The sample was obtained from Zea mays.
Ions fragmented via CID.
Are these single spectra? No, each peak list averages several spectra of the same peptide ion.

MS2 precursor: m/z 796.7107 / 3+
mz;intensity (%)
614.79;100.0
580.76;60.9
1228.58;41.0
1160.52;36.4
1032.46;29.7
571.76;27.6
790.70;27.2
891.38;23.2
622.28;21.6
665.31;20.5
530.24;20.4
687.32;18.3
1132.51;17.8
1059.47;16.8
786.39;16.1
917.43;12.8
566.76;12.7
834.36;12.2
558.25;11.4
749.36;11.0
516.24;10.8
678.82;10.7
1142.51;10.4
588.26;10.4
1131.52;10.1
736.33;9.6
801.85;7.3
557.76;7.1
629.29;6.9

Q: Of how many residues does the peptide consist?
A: 21 amino acid residues.

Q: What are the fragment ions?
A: {"614.79": "y10²⁺", "580.76": "b11²⁺", "1228.58": "y10", "1160.52": "b11", "1032.46": "y8", "571.76": "b11-H2O²⁺", "790.70": "p-H2O³⁺", "891.38": "b8", "622.28": "b5", "665.31": "y11²⁺", "530.24": "b10²⁺", "687.32": "y5", "1059.47": "b10", "786.39": "y6", "917.43": "y7", "834.36": "b7", "749.36": "y13²⁺", "678.82": "b13²⁺", "1142.51": "b11-H2O", "588.26": "y4", "1131.52": "y9", "736.33": "b14²⁺", "801.85": "b15²⁺", "629.29": "b12²⁺"}

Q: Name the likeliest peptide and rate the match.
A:
1. LNEHQPN[+0.9840]GPATPVDMVVDYYK [98%]

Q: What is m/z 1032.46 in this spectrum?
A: The ion y8 gives the peak at m/z 1032.46; it corresponds to the last 8 residues (DMVVDYYK), charge 1+.

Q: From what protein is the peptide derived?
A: Polyamine oxidase 1 (MPAO1, O64411), residues 174 to 194.

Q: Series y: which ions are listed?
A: y4, y5, y6, y7, y8, y9, y10, y11 and y13.

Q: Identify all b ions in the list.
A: b5, b7, b8, b10, b11, b12, b13, b14 and b15.